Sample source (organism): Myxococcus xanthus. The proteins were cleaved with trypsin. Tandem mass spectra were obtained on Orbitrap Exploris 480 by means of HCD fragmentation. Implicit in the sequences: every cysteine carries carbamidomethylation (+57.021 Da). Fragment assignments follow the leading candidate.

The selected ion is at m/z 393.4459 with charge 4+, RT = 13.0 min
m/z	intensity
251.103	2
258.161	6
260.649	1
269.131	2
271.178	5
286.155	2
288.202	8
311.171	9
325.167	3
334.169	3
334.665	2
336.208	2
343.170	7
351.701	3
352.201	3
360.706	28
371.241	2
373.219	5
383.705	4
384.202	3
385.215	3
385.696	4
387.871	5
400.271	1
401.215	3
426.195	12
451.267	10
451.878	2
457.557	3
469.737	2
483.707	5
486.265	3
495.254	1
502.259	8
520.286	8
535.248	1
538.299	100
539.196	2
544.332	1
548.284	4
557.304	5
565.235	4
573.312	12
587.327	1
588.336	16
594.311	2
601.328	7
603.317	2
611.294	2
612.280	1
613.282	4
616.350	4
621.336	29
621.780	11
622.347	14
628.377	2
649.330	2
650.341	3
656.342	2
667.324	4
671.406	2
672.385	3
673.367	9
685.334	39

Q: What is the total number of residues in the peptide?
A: Residues: 13.

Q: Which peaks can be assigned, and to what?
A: y5 = 535.248; y7++ +CR = 426.195; y8++ +D = 483.707; y9++ +Y = 565.235; y10++ +L = 621.780; y11+++ +K = 457.557; y12+++ +L = 495.254; b6++ = 360.706; y2-H2O = 286.155; b5-NH3 = 588.336; b6-H2O++ = 351.701

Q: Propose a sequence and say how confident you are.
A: {"SLKLYDCRSGSER": "99%"}

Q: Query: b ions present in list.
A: b6.

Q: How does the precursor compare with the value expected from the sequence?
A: The m/z calculates to 393.4465, so the error is -1.6 ppm.